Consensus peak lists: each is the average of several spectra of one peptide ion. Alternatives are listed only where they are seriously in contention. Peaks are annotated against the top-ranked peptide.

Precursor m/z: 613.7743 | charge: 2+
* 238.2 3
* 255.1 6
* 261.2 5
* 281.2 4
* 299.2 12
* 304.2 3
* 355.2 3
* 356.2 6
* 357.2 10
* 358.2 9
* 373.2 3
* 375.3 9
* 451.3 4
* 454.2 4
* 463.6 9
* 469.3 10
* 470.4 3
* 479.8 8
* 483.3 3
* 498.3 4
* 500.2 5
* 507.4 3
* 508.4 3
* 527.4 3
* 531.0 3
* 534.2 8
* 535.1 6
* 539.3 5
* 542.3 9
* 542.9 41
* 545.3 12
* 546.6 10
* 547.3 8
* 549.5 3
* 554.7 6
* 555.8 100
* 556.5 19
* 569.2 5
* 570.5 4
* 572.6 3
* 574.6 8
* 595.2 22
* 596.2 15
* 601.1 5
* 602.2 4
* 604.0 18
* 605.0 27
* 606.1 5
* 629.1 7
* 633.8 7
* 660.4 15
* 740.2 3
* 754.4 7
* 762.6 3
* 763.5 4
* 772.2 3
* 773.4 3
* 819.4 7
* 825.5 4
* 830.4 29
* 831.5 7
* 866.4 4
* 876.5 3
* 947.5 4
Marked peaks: 304.2 y2 +ER | 375.3 y3 +A | 545.3 y5 +GL | 660.4 y6 +D | 830.4 y8 +GL | 479.8 y9++ +Q | 454.2 b4 | 357.2 y3-H2O | 527.4 y5-H2O | 299.2 b3-H3PO4 | 356.2 b4-H3PO4 | 469.3 b5-H3PO4 | 754.4 b8-H3PO4 | 825.5 b9-H3PO4 | 605.0 p-H2O++ | 831.5 y8 M+1
Candidates, best first: {"S[+79.9663]TQGLDGLAER": "60%", "ST[+79.9663]QGLDGLAER": "40%"}
Too few site-determining ions to place the modification firmly.
Source protein: Fructose-bisphosphate aldolase (FBPA, Q7KQL9)

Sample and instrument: Derived from Plasmodium falciparum. Fragmentation method: CID. Fragments were measured at unit resolution, so match them within 0.5 m/z.